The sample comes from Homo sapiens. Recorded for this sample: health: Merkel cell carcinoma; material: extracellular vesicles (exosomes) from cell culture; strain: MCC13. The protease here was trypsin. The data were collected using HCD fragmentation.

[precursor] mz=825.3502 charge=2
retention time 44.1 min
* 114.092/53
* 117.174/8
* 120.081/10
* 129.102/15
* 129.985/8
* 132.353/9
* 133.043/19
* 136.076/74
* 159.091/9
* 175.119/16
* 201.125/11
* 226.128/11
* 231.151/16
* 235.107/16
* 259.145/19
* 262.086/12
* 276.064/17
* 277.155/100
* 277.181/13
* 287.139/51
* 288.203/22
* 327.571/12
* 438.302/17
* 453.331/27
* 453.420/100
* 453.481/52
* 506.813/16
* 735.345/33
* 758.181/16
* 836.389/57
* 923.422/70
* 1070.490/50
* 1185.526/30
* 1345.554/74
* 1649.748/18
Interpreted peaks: 175.119 is y1 +R, 288.203 is y2 +I, 735.345 is y6, 836.389 is y7 +T, 923.422 is y8 +S, 1070.490 is y9 +F, 1185.526 is y10 +D, 1345.554 is y11 +C(cam), 287.139 is b2-H2O, 114.092 is a1, 277.155 is a2, 235.107 is internal FS, 262.086 is internal TC(cam), 276.064 is internal C(cam)D, 120.081 is Imm-F, 133.043 is Imm-C(cam), 136.076 is Imm-Y
Putative IDs:
1. (ac)-VYC(cam)DFSTGETC(cam)IR	high, 99%
Modified residues: acetylation on the N-terminus, carbamidomethylation on C3 and carbamidomethylation on C11; Calculated monoisotopic mass: 1648.6861 Da; Error: -0.2 ppm; Bond coverage: 8 of 12; Taxon: Homo sapiens; Stretches of unproven order: V1-Y2, G8-C11